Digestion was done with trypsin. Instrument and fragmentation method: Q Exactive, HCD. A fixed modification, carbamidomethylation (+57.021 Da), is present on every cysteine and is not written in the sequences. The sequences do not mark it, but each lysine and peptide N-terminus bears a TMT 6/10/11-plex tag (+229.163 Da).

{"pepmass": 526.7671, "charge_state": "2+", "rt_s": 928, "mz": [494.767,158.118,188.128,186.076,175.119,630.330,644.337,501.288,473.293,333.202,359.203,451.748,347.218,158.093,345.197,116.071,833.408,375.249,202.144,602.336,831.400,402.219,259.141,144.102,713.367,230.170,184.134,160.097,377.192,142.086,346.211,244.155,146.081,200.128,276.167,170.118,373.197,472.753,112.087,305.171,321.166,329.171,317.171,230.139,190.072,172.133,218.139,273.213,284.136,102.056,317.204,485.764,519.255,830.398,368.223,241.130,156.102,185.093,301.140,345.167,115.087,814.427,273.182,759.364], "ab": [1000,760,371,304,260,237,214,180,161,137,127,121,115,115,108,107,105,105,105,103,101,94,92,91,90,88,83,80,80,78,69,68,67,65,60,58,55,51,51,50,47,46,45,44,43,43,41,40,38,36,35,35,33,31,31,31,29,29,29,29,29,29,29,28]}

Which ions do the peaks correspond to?
175.119,y1+ +R
276.167,y2+ +T
345.197,b1+ +D
402.219,b2+ +G
501.288,b3+ +V
630.330,b4+ +E
158.093,y1-NH3+
259.141,y2-NH3+
359.203,y3-CH4SO+
644.337,y6-CH4SO+
713.367,b5-CH4SO+
317.204,a1+
473.293,a3+
602.336,a4+
494.767,parent-CH4SO++
102.056,imm E
112.087,imm R-NH3
230.170,tag ion

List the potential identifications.
#1 DGVEM[Oxidation]TR | 98%

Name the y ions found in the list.
y1 and y2.

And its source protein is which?
Myosin-binding protein C, fast-type (Mybpc2, Q5XKE0), residues 376 to 382.